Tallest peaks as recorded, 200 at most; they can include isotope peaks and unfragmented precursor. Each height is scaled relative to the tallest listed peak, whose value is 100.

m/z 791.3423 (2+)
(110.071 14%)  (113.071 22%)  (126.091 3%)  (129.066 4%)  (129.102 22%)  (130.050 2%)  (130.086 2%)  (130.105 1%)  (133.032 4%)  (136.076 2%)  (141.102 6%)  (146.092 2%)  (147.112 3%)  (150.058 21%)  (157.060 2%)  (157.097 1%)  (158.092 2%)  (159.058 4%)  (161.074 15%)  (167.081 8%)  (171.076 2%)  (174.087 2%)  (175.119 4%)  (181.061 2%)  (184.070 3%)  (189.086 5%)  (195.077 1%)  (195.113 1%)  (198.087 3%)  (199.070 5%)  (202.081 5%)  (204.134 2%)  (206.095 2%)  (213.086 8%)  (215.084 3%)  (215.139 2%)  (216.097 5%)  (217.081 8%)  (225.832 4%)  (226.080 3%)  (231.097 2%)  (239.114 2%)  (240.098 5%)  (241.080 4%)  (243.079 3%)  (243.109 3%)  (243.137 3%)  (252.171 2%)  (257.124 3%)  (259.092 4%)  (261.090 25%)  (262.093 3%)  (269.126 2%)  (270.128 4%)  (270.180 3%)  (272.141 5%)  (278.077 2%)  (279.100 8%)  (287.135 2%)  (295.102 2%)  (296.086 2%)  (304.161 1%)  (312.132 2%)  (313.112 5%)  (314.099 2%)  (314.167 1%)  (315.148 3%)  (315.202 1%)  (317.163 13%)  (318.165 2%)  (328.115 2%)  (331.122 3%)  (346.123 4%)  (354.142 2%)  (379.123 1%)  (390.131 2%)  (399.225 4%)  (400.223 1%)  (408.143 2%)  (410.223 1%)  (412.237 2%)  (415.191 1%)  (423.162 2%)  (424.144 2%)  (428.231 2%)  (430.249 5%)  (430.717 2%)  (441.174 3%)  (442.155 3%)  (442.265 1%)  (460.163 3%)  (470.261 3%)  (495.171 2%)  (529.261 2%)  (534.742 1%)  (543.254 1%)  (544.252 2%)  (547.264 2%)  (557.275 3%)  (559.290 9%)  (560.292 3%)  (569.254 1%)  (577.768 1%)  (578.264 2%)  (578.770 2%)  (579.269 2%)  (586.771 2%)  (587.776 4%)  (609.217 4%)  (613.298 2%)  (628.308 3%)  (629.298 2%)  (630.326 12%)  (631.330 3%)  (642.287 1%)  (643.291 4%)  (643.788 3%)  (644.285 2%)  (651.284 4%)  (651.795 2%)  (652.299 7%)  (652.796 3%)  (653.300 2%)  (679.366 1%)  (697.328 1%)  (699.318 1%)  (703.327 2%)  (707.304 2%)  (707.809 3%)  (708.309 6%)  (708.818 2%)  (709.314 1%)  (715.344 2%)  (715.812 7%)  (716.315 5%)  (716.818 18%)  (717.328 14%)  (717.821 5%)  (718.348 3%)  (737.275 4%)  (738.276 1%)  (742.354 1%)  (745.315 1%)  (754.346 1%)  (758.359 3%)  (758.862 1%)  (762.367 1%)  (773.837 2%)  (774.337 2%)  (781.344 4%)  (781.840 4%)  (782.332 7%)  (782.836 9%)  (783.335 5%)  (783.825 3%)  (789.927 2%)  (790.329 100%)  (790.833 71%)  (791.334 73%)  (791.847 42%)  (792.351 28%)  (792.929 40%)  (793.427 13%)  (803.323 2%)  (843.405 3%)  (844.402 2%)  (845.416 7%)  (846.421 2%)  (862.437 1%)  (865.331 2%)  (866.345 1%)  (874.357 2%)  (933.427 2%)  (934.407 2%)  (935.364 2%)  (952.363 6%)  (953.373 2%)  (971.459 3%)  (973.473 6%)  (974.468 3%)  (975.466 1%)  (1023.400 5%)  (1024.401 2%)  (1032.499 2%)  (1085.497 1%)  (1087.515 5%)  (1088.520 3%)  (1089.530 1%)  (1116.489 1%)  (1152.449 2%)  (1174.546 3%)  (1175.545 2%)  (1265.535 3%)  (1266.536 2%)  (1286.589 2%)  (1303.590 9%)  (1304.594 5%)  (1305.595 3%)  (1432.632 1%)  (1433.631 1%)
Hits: {"[Carbamidomethyl]-MKLEASQQNSEEM": "40%", "MK[Carbamidomethyl]LEASQQNSEEM": "25%", "M[Carbamidomethyl]KLEASQQNSEEM": "10%"}
These differ only in where the modification sits.
Observed mass: 1580.670 Da
Marked peaks under the best match:
ion	m/z
y1	150.058
a1	161.074
int NS-CO	174.087
int NS-H2O	184.070
int SE-CO	189.086
int SQ-H2O	198.087
int SE-H2O	199.070
int NS	202.081
int SQ	216.097
int SE	217.081
int EE-CO	231.097
int EE-H2O	241.080
int QN	243.109
int QQ	257.124
int EE	259.092
y2-H2O	261.090
y2-H2O 13C	262.093
y2	279.100
int ASQ	287.135
int NSE-H2O	313.112
int LEA	314.167
b2	317.163
b2 13C	318.165
int SEE-H2O	328.115
int NSE	331.122
int SEE	346.123
y3-H2O	390.131
y3	408.143
b3-H2O	412.237
int ASQQ	415.191
b3	430.249
int KLEA	442.265
int NSEE	460.163
y4	495.171
b4	559.290
b4 13C	560.292
b10²⁺	587.776
y5	609.217
b5-NH3	613.298
b5	630.326
b5 13C	631.330
b11-H2O²⁺	643.291
b11-H2O²⁺ 13C	643.788
b11-H2O²⁺ 13C2	644.285
b11²⁺	652.299
b11²⁺ 13C	652.796
b11²⁺ 13C2	653.300
b12-H2O²⁺	707.809
b12-NH3²⁺	708.309
b12²⁺	716.818
y6	737.275
y6 13C	738.276
precursor-NH3²⁺	782.836
precursor-NH3²⁺ 13C	783.335
b7	845.416
b7 13C	846.421
y7	865.331
y8	952.363
y8 13C	953.373
b8	973.473
b8 13C	974.468
b8 13C2	975.466
y9	1023.400
y9 13C	1024.401
b9	1087.515
b9 13C	1088.520
b9 13C2	1089.530
y10	1152.449
b10	1174.546
b10 13C	1175.545
y11	1265.535
y11 13C	1266.536
b11	1303.590
b11 13C	1304.594
b11 13C2	1305.595
b12	1432.632
b12 13C	1433.631

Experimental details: Taxon: Homo sapiens. Structural study of the recombinant 13-subunit human PBAF chromatin remodeling complex bound to an in vitro acetylated nucleosome in the ADP-BeF3 state. Cross-linking mass spectrometry of the PBAF-nucleosome complex supported cryo-EM model building; the three runs are repeat injections of one cross-linked sample. Sample details: strain: Expi293F; material: purified recombinant PBAF complex bound to acetylated nucleosome; treatment: DSS cross-linking with ADP-BeF3. Digestion protease: trypsin. MS/MS on Q Exactive, fragmentation by HCD.